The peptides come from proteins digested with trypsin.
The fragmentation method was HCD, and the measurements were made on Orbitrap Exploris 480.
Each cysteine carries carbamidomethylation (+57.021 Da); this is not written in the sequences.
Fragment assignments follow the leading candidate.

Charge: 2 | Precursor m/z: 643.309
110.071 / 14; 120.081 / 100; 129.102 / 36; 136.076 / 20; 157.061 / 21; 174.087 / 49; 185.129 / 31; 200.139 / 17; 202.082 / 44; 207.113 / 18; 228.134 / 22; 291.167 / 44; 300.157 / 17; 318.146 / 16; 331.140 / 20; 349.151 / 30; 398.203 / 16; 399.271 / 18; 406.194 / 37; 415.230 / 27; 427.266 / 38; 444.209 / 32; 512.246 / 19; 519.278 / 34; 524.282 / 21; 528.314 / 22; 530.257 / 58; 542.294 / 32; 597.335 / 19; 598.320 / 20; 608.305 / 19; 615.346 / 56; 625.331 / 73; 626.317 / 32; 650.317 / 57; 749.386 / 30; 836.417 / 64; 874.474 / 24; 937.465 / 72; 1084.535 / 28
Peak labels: 291.167 is y3 +GSK, 406.194 is y4 +D, 519.278 is y5 +I, 650.317 is y6 +M, 749.386 is y7 +V, 836.417 is y8 +S, 937.465 is y9 +T, 1084.535 is y10 +F, 202.082 is b2 +NS, 349.151 is b3 +F, 129.102 is y1-18, 331.140 is b3-18, 174.087 is a2, 318.146 is int SVM, 120.081 is imm(F)
Interpretation: NSFTSVMIDGSK
Probability correct: 99%
Other candidates: n/a
Mods: none; Monoisotopic mass: 1284.6020 Da; Backbone bonds with an ion: 8 of 11; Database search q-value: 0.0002